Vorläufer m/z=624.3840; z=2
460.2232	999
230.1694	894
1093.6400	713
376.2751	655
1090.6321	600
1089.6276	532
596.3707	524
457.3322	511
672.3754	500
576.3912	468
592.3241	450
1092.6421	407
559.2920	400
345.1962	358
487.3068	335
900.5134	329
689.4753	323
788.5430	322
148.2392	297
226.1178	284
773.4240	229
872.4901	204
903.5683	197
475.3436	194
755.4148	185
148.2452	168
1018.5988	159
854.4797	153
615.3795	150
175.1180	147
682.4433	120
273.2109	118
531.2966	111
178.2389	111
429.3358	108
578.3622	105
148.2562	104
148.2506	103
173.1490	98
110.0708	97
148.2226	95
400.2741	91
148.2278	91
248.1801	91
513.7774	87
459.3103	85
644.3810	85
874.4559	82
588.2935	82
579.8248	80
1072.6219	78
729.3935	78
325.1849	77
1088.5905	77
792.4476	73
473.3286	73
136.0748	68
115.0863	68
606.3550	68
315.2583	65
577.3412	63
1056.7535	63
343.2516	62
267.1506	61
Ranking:
1. (+229.16)-DDVITVK(+229.16), probability 0.99
Mods: a TMT 6/10/11-plex tag on the N-terminus and a TMT 6/10/11-plex tag on K7
Chemical formula: C50[13C]8H100N10[15N]2O17
Monoisotopic mass: 1246.7538 Da
Precursor error: -0.3 ppm
Bonds covered: 6 of 6
Source protein: Dihydrolipoyllysine-residue succinyltransferase component of 2-oxoglutarate dehydrogenase complex, mitochondrial (DLST, A0ABI8ACZ6)
Observed mass: 1246.753 Da
Peak labels: 376.2751: y1; 475.3436: y2; 576.3912: y3; 689.4753: y4; 788.5430: y5; 903.5683: y6; 345.1962: b1; 460.2232: b2; 559.2920: b3; 672.3754: b4; 773.4240: b5; 872.4901: b6; 457.3322: y2-H2O; 755.4148: b5-H2O; 854.4797: b6-H2O; 531.2966: a3; 644.3810: a4; 615.3795: p-H2O²⁺; 230.1694: intact tag

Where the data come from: Sample: Felis catus. Experimental condition: material: kidney cortex. The proteins were cleaved with trypsin. MS used: Orbitrap Fusion Lumos.